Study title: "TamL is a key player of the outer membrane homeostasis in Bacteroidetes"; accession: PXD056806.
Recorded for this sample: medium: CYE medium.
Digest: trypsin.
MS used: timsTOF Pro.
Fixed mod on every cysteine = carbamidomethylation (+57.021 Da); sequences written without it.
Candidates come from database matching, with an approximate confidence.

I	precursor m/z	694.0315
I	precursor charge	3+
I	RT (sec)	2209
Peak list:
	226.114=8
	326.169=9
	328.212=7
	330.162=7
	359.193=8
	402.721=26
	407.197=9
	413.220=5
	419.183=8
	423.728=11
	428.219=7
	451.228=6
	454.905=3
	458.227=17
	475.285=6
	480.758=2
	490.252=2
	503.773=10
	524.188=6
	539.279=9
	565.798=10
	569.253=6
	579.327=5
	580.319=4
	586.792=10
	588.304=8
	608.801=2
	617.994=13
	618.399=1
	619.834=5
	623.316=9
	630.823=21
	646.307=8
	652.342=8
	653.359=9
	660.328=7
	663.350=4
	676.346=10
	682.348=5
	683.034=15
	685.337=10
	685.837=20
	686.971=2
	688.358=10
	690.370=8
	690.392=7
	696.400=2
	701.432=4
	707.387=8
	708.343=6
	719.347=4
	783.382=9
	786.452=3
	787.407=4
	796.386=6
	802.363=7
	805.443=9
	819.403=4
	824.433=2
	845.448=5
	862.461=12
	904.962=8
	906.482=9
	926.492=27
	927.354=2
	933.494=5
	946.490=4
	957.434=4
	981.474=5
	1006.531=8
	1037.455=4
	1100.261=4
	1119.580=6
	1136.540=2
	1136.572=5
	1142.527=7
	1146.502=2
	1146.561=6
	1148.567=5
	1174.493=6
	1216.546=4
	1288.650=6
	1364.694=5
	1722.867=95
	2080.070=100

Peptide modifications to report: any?
No reportable modification.

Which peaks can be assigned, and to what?
| m/z | ion |
|---|---|
| 451.23 | y3 |
| 226.11 | y3(2+) |
| 579.33 | y4 |
| 707.39 | y5 |
| 402.72 | y6(2+) |
| 1006.53 | y8 |
| 503.77 | y8(2+) |
| 682.35 | y11(2+) |
| 1722.87 | y14 |
| 423.73 | b7(2+) |
| 588.30 | b10(2+) |
| 690.37 | y5-NH3 |
| 787.41 | y6-NH3 |
| 688.36 | parent-NH3(3+) |
| 2080.07 | parent |
| 428.22 | int(TTPQ) |

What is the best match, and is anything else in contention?
TQKPYVEVETTPQKFER, 99%

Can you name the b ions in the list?
b7 and b10.

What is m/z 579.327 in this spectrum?
m/z 579.327 is labelled y4, which refers to the last 4 residues (KFER), charge 1+.